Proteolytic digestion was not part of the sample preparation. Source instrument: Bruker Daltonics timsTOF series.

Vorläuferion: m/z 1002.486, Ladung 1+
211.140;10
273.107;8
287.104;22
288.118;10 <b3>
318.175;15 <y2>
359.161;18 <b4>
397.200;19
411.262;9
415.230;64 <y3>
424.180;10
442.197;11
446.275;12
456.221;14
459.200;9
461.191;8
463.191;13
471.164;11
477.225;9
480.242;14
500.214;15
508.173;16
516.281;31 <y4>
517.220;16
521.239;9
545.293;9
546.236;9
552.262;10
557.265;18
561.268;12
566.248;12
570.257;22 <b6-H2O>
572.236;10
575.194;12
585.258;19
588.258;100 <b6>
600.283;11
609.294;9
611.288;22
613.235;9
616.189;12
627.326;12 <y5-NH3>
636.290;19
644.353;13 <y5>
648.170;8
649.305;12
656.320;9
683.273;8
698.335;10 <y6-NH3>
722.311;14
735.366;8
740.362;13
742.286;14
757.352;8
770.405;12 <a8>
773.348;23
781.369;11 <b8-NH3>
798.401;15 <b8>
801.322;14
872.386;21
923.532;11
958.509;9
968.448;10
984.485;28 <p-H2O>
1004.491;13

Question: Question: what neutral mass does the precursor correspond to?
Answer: 1001.479 Da [(m/z − 1.00728) × 1].

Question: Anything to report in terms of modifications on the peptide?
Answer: No, none to report.

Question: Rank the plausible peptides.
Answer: SEAAQTPLW (99%)

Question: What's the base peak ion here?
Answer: The peak at m/z 588.258 belongs to b6, i.e. the first 6 residues (SEAAQT), charge 1+.

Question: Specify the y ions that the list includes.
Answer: y2, y3, y4 and y5.

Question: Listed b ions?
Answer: b3, b4, b6 and b8.